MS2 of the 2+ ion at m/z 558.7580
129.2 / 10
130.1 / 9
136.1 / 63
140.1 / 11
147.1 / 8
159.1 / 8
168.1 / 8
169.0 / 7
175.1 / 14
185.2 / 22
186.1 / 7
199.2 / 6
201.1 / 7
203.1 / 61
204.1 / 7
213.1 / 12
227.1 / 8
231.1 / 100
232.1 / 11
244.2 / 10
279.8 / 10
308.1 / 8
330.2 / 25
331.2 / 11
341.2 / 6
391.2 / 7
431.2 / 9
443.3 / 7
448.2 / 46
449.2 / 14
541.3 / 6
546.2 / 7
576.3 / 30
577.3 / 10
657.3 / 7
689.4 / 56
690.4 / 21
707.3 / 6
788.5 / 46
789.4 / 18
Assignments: 175.1 [y1]; 546.2 [y4]; 231.1 [b2]; 330.2 [b3]; 443.3 [b4]; 244.2 [y2-H3PO4]; 391.2 [y3-H3PO4]; 448.2 [y4-H3PO4]; 576.3 [y5-H3PO4]; 657.3 [y5-NH3]; 689.4 [y6-H3PO4]; 788.5 [y7-H3PO4]; 213.1 [b2-H2O]; 203.1 [a2]; 449.2 [y4-H3PO4 iso1]; 577.3 [y5-H3PO4 iso1]; 690.4 [y6-H3PO4 iso1]; 789.4 [y7-H3PO4 iso1]
Rank 1: TEVLQGFS(+79.97)R
How sure: 99%
Runners-up: nothing close
Mods: phosphorylation on S8 | Elemental formula: C45H74N13O18P | Precursor mass error: +0.2 ppm | Source protein: Rap1 GTPase-activating protein 1 (Rap1gap, A2ALS5)

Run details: The sample derives from Mus musculus. Which instrument? Orbitrap Fusion Lumos. Expect fragment mass errors of up to 0.5 m/z.